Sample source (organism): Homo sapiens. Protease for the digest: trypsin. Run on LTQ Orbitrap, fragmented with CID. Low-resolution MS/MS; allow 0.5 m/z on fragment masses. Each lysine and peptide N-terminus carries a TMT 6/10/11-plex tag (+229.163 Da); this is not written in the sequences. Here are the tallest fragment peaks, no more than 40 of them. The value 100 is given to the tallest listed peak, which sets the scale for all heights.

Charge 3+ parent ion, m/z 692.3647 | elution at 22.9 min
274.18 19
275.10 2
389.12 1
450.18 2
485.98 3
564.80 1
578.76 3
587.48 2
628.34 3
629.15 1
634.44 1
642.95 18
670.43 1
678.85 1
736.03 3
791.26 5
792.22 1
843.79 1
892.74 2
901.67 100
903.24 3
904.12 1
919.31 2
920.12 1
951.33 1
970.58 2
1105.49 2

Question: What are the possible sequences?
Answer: {"RGALQGSAWQVSSEDVR": 0.99}

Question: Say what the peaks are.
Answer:
y2 274.18
b8^2+ 485.98
b9^2+ 578.76
b10^2+ 642.95
b12^2+ 736.03
y7 791.26
y7 13C 792.22
b15^2+ 901.67
b8 970.58
y9 1105.49

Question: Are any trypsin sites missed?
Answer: 1 in total, after R1.

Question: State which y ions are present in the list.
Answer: y2, y7 and y9.